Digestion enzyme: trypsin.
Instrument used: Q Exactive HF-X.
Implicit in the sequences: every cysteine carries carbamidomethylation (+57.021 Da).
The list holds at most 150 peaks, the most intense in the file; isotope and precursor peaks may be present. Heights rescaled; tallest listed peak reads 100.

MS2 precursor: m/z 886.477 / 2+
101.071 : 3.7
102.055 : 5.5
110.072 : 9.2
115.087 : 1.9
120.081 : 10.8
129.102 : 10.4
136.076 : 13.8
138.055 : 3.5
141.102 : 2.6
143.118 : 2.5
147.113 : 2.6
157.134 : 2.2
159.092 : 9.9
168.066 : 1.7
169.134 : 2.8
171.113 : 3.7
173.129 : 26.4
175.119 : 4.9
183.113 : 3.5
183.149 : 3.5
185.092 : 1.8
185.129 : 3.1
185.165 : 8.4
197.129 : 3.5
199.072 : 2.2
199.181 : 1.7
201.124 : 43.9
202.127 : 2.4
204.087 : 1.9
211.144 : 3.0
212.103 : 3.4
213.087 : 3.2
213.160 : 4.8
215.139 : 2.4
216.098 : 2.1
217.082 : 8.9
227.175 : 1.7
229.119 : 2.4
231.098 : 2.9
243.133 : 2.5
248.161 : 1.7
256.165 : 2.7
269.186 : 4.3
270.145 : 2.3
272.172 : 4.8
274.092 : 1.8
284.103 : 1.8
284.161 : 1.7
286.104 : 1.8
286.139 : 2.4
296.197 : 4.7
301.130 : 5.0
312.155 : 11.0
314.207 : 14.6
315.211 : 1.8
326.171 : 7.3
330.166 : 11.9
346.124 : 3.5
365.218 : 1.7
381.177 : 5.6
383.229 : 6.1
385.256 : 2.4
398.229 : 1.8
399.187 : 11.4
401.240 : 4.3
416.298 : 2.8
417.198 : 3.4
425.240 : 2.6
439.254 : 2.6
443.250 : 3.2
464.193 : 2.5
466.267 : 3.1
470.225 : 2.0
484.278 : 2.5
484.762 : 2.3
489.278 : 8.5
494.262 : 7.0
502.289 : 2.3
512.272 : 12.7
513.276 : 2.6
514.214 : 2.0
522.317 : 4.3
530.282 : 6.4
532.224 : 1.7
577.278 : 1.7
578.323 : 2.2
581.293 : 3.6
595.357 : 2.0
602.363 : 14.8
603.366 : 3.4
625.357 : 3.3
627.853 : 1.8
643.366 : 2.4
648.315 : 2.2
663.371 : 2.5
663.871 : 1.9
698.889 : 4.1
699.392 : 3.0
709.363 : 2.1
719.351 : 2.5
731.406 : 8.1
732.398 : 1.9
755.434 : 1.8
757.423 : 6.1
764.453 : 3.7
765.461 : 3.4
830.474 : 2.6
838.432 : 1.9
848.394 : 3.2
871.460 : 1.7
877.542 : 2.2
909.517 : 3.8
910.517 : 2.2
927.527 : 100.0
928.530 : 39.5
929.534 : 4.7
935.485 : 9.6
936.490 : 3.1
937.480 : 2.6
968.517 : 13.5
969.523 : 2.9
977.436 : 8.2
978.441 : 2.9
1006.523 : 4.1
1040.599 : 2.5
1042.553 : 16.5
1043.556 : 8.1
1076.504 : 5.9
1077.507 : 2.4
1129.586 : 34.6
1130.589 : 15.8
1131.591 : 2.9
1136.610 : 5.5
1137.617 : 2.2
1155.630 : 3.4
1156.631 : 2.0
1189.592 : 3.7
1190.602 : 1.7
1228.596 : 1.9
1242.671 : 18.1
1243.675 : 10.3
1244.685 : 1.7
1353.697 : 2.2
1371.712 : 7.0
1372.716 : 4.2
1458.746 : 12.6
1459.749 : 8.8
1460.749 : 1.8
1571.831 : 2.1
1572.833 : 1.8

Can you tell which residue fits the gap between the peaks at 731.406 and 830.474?
The gap is 99.068, which matches valine (V), residue mass 99.068.

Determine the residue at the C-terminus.
Residue: serine (S).

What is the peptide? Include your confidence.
{"SLLSELSDPVELRVAGS": "99%"}

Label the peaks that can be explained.
489.278 = y5; 602.363 = y6; 731.406 = y7; 830.474 = y8; 927.527 = y9; 1042.553 = y10; 1129.586 = y11; 1242.671 = y12; 1371.712 = y13; 1458.746 = y14; 1571.831 = y15; 201.124 = b2; 314.207 = b3; 401.240 = b4; 530.282 = b5; 643.366 = b6; 216.098 = y3-H2O; 909.517 = y9-H2O; 1353.697 = y13-H2O; 183.113 = b2-H2O; 296.197 = b3-H2O; 383.229 = b4-H2O; 512.272 = b5-H2O; 625.357 = b6-H2O; 173.129 = a2; 502.289 = a5; 143.118 = int. VA-CO; 169.134 = int. PV-CO; 171.113 = int. VA; 185.092 = int. DP-CO; 197.129 = int. PV; 199.072 = int. SE-H2O; 199.181 = int. LL-CO; 213.087 = int. DP; 215.139 = int. EL-CO; 217.082 = int. SE; 227.175 = int. LL; 229.119 = int. VE; 243.133 = int. EL; 312.155 = int. DPV; 326.171 = int. PVE; 330.166 = int. LSE; 399.187 = int. SDPV; 417.198 = int. SELS; 439.254 = int. PVEL; 595.357 = int. PVELR; 102.055 = E immonium; 202.127 = b2 13C; 315.211 = b3 13C; 513.276 = b5-H2O 13C; 603.366 = y6 13C; 910.517 = y9-H2O 13C; 928.530 = y9 13C; 929.534 = y9 13C2; 1043.556 = y10 13C; 1130.589 = y11 13C; 1131.591 = y11 13C2; 1243.675 = y12 13C; 1244.685 = y12 13C2; 1372.716 = y13 13C; 1459.749 = y14 13C; 1460.749 = y14 13C2; 1572.833 = y15 13C
Probable second peptide in the scan: VLTEDIYQPRAPSAEVEMTAYVILAHVTAQPAPNPEDLKR/5 at m/z 887.46, with 175.119 = y1; 213.160 = b2; 416.298 = y3; 443.250 = b4; 757.423 = y6; 871.460 = y7; 968.517 = y8; 1136.610 = y10